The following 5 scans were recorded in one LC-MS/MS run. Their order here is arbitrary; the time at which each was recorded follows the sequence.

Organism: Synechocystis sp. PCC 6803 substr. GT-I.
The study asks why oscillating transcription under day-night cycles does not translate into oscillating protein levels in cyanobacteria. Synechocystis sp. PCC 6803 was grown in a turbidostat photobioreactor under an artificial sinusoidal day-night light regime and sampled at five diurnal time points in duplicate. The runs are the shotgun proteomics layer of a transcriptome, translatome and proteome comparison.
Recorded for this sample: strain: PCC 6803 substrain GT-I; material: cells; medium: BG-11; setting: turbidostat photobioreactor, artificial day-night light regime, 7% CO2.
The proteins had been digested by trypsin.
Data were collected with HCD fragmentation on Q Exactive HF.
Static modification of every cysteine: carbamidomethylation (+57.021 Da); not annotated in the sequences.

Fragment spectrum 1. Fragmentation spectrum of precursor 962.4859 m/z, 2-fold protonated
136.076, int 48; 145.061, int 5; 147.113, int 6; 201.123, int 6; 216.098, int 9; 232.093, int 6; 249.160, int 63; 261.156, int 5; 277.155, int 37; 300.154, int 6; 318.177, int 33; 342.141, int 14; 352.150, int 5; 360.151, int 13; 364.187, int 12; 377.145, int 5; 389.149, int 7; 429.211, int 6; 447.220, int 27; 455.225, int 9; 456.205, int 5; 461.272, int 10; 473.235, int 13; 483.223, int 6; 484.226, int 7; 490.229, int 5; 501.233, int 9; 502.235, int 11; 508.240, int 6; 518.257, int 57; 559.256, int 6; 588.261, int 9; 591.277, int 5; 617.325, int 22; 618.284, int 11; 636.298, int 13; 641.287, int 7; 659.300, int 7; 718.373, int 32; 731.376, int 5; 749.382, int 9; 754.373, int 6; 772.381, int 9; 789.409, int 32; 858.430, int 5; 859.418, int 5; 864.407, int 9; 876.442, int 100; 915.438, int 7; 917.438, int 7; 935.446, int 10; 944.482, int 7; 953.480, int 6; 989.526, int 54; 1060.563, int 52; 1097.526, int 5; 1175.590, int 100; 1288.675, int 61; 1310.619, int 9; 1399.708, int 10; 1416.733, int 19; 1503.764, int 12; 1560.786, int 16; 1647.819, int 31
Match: YLSGSQLDALSATVAEGNK [99%]
Peak identities:
m/z 147.11: y(1)
m/z 261.16: y(2)
m/z 318.18: y(3)
m/z 447.22: y(4)
m/z 518.26: y(5)
m/z 617.33: y(6)
m/z 718.37: y(7)
m/z 789.41: y(8)
m/z 876.44: y(9)
m/z 989.53: y(10)
m/z 1060.56: y(11)
m/z 1175.59: y(12)
m/z 1288.68: y(13)
m/z 1416.73: y(14)
m/z 1503.76: y(15)
m/z 1560.79: y(16)
m/z 1647.82: y(17)
m/z 277.16: b(2)
m/z 364.19: b(3)
m/z 508.24: b(5)
m/z 636.30: b(6)
m/z 749.38: b(7)
m/z 864.41: b(8)
m/z 935.45: b(9)
m/z 429.21: y(4)-H2O
m/z 501.23: y(5)-NH3
m/z 772.38: y(8)-NH3
m/z 858.43: y(9)-H2O
m/z 859.42: y(9)-NH3
m/z 1399.71: y(14)-NH3
m/z 490.23: b(5)-H2O
m/z 618.28: b(6)-H2O
m/z 731.38: b(7)-H2O
m/z 917.44: b(9)-H2O
m/z 249.16: a(2)
m/z 953.48: prec-H2O^2
m/z 145.06: int SG
m/z 201.12: int LS
m/z 216.10: int SQ
m/z 232.09: int SGS
m/z 300.15: int LDA
m/z 360.15: int SGSQ
m/z 136.08: Y immonium
RT: 47.0 min

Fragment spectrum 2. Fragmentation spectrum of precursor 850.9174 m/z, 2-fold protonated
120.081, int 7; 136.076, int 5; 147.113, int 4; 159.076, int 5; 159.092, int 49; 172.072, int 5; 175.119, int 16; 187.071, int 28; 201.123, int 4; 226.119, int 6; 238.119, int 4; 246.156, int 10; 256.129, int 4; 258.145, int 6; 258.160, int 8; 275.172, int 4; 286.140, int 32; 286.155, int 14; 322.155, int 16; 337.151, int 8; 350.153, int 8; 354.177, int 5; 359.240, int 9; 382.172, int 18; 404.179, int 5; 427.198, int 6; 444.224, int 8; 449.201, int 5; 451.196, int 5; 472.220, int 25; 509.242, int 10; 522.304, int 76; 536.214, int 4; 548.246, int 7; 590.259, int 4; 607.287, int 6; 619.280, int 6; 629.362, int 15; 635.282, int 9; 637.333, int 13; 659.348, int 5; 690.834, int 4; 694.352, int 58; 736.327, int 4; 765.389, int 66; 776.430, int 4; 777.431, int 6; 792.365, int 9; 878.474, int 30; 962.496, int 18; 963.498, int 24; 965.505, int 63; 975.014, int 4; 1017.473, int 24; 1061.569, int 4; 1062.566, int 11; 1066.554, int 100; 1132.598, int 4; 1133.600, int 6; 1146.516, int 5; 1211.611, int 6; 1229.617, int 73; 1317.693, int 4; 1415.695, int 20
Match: GEVWYTSLAGN[Deamidated]YIAR [99%]
Peak identities:
m/z 175.12: y(1)
m/z 246.16: y(2)
m/z 359.24: y(3)
m/z 522.30: y(4)
m/z 637.33: y(5)
m/z 694.35: y(6)
m/z 765.39: y(7)
m/z 878.47: y(8)
m/z 965.51: y(9)
m/z 1066.55: y(10)
m/z 1229.62: y(11)
m/z 1415.70: y(12)
m/z 187.07: b(2)
m/z 286.14: b(3)
m/z 472.22: b(4)
m/z 635.28: b(5)
m/z 736.33: b(6)
m/z 1211.61: y(11)-H2O
m/z 159.08: a(2)
m/z 258.15: a(3)
m/z 444.22: a(4)
m/z 607.29: a(5)
m/z 201.12: int SL
m/z 258.16: int VW-CO
m/z 286.16: int VW
m/z 322.16: int WY-CO
m/z 350.15: int WY
m/z 449.20: int GN[Deamidated]YI
m/z 451.20: int WYT
m/z 136.08: Y immonium
m/z 159.09: W immonium
RT: 53.4 min

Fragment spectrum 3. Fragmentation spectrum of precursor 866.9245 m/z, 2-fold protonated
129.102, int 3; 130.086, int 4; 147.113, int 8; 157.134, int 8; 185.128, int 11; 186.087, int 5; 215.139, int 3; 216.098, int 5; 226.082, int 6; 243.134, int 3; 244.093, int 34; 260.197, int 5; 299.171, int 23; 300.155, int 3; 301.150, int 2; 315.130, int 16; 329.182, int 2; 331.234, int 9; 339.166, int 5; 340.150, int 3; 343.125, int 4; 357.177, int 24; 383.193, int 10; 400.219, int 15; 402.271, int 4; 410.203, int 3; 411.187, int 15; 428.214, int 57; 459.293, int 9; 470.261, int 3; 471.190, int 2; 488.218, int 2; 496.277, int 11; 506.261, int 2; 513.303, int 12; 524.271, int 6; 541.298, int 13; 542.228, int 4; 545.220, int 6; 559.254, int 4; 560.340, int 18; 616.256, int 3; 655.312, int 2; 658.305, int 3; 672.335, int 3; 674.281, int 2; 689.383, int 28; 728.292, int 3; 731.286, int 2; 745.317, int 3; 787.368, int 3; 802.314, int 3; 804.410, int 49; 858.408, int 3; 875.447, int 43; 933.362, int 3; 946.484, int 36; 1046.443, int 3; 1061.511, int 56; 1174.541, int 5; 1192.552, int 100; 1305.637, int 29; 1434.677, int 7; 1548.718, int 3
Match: LANEIMDAAN[Deamidated]ETGAAIK [99%]
Peak identities:
m/z 147.11: y(1)
m/z 260.20: y(2)
m/z 331.23: y(3)
m/z 402.27: y(4)
m/z 459.29: y(5)
m/z 560.34: y(6)
m/z 689.38: y(7)
m/z 804.41: y(8)
m/z 875.45: y(9)
m/z 946.48: y(10)
m/z 1061.51: y(11)
m/z 1192.55: y(12)
m/z 1305.64: y(13)
m/z 1434.68: y(14)
m/z 1548.72: y(15)
m/z 185.13: b(2)
m/z 299.17: b(3)
m/z 428.21: b(4)
m/z 541.30: b(5)
m/z 672.34: b(6)
m/z 787.37: b(7)
m/z 858.41: b(8)
m/z 129.10: y(1)-H2O
m/z 130.09: y(1)-NH3
m/z 1174.54: y(12)-H2O
m/z 410.20: b(4)-H2O
m/z 411.19: b(4)-NH3
m/z 524.27: b(5)-NH3
m/z 655.31: b(6)-NH3
m/z 157.13: a(2)
m/z 400.22: a(4)
m/z 513.30: a(5)
m/z 186.09: int AN
m/z 215.14: int EI-CO
m/z 216.10: int NE-CO
m/z 226.08: int NE-H2O
m/z 243.13: int EI
m/z 244.09: int NE
m/z 301.15: int TGAA
m/z 315.13: int ANE
m/z 339.17: int NEI-H2O
m/z 357.18: int NEI
m/z 488.22: int NEIM
RT: 41.1 min

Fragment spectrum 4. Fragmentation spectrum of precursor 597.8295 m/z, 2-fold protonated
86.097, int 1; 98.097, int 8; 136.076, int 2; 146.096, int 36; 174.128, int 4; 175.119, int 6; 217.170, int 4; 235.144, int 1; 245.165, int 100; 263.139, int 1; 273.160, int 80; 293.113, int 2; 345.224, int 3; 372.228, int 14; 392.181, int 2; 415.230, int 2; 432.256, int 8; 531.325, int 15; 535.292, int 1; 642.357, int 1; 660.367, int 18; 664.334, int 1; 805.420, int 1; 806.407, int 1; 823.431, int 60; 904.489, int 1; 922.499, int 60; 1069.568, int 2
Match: [Delta:H(2)C(2)]-VFVYEVSGLR [85%]
Peak identities:
m/z 175.12: y(1)
m/z 345.22: y(3)
m/z 432.26: y(4)
m/z 531.33: y(5)
m/z 660.37: y(6)
m/z 823.43: y(7)
m/z 922.50: y(8)
m/z 1069.57: y(9)
m/z 273.16: b(2)
m/z 372.23: b(3)
m/z 535.29: b(4)
m/z 664.33: b(5)
m/z 415.23: y(4)-NH3
m/z 642.36: y(6)-H2O
m/z 805.42: y(7)-H2O
m/z 806.41: y(7)-NH3
m/z 904.49: y(8)-H2O
m/z 98.10: a(1)
m/z 245.17: a(2)
m/z 235.14: int VY-CO
m/z 263.14: int VY
m/z 293.11: int YE
m/z 392.18: int VYE
m/z 86.10: L/I immonium
m/z 136.08: Y immonium
RT: 67.2 min

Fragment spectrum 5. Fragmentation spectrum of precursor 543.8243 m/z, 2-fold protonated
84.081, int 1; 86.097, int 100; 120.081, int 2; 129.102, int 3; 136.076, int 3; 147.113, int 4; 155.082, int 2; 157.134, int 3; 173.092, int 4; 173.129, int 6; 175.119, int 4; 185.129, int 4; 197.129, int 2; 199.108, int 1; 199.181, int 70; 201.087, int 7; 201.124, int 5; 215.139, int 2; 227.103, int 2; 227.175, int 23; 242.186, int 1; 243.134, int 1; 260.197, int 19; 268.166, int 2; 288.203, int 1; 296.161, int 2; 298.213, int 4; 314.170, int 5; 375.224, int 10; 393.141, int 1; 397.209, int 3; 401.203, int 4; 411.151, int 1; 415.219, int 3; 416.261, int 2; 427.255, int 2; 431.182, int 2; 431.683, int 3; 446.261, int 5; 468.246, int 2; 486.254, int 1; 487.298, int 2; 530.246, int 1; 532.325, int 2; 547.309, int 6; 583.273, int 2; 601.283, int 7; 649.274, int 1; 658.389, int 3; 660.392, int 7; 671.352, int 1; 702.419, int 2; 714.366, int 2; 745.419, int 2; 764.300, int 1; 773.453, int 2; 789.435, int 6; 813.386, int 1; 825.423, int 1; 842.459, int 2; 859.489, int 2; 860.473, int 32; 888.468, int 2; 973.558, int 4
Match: IIAELTAN[Deamidated]LK [99%]
Peak identities:
m/z 147.11: y(1)
m/z 260.20: y(2)
m/z 375.22: y(3)
m/z 446.26: y(4)
m/z 547.31: y(5)
m/z 660.39: y(6)
m/z 789.44: y(7)
m/z 860.47: y(8)
m/z 973.56: y(9)
m/z 227.18: b(2)
m/z 298.21: b(3)
m/z 427.26: b(4)
m/z 129.10: y(1)-H2O
m/z 242.19: y(2)-H2O
m/z 842.46: y(8)-H2O
m/z 199.18: a(2)
m/z 155.08: int TA-H2O
m/z 157.13: int IA-CO
m/z 173.09: int TA
m/z 185.13: int IA
m/z 197.13: int LT-H2O
m/z 201.09: int AE
m/z 215.14: int LT
m/z 243.13: int EL
m/z 296.16: int IAE-H2O
m/z 314.17: int IAE
m/z 401.20: int LTAN[Deamidated]
m/z 415.22: int AELT
m/z 84.08: K-NH3 immonium
m/z 86.10: L/I immonium
RT: 42.8 min